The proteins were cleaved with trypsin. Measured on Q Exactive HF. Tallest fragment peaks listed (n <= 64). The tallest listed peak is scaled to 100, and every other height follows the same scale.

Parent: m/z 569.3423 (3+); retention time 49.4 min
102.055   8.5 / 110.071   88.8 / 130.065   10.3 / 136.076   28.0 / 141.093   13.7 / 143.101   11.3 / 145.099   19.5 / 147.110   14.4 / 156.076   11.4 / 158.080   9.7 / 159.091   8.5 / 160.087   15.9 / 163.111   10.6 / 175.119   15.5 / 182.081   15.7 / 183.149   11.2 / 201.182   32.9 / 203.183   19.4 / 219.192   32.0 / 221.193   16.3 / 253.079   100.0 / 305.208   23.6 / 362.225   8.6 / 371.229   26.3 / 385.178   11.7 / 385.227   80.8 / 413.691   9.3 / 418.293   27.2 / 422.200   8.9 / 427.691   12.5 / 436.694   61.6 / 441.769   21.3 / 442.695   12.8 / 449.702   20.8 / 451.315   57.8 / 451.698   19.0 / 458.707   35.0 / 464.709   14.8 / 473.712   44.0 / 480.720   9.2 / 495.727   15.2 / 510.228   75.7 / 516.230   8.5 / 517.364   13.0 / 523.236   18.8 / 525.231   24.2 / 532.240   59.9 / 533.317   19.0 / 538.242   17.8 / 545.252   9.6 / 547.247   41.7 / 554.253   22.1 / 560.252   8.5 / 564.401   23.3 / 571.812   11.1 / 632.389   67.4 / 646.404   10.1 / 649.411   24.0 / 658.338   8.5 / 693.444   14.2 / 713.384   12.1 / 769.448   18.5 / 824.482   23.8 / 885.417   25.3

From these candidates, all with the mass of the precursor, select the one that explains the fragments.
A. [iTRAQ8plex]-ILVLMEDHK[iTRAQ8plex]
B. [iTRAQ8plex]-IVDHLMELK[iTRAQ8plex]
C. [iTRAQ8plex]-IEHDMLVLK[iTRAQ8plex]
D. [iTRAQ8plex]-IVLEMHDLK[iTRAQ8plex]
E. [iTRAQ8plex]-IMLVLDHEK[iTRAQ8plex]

Answer: B
A count of matched b and y ions gives 2 for A, 11 for B, 4 for C, 5 for D and 2 for E.

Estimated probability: 99%
Peak annotations: y1 451.32 | y2 564.40 | y3 693.44 | y4 824.48 | b1 418.29 | b2 517.36 | b3 632.39 | b4 769.45 | b4²⁺ 385.23 | b5²⁺ 441.77 | b7²⁺ 571.81 | Imm-E 102.06 | Imm-H 110.07